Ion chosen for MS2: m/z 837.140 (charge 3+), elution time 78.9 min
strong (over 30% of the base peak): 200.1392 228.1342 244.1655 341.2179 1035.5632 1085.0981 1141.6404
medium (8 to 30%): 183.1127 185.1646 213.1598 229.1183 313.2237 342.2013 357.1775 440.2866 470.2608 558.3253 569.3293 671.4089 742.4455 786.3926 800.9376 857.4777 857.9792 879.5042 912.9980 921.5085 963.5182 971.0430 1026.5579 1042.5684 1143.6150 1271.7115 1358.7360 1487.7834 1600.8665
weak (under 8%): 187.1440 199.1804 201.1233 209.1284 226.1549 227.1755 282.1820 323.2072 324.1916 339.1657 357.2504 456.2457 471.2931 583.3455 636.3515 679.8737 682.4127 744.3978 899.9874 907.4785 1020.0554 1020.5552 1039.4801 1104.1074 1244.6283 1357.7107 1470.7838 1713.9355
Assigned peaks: 183.1127 LS-H2O internal, 185.1646 LV-CO internal, 199.1804 LL-CO internal, 200.1392 a2, 201.1233 LS internal, 213.1598 LV internal, 226.1549 y2-H2O, 227.1755 LL internal, 228.1342 b2, 229.1183 VE internal, 244.1655 y2, 313.2237 a3, 323.2072 b3-H2O, 324.1916 b3-NH3, 339.1657 EVQ-H2O internal, 341.2179 b3, 342.2013 LVE internal, 357.1775 EVQ internal, 357.2504 y3, 440.2866 b4, 456.2457 VEVQ internal, 470.2608 EVQL internal, 471.2931 y4, 558.3253 y5, 569.3293 b5, 671.4089 y6, 679.8737 y12²⁺, 742.4455 y7, 744.3978 y13²⁺, 800.9376 y14²⁺, 857.4777 y15²⁺, 857.9792 y15²⁺ iso1, 879.5042 y8, 912.9980 y16-NH3²⁺, 921.5085 y16²⁺, 971.0430 y17²⁺, 1020.0554 b18²⁺, 1020.5552 b18²⁺ iso1, 1026.5579 y18-H2O²⁺, 1035.5632 y18²⁺, 1042.5684 y9, 1085.0981 y19²⁺, 1141.6404 y20²⁺, 1143.6150 y10, 1271.7115 y11, 1358.7360 y12, 1487.7834 y13, 1600.8665 y14
Interpretation: NLLVEVQLLESKTYHALSNLPK (99%)
Calculated mass: 2508.3952 Da
Bond coverage: 19 of 21
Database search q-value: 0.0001
Protein's organism: Drosophila melanogaster

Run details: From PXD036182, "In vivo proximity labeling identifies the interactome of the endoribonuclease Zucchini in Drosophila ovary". Organism(s): Drosophila melanogaster. The sample was digested using trypsin. Spectra were acquired by HCD fragmentation; the instrument was Orbitrap Eclipse.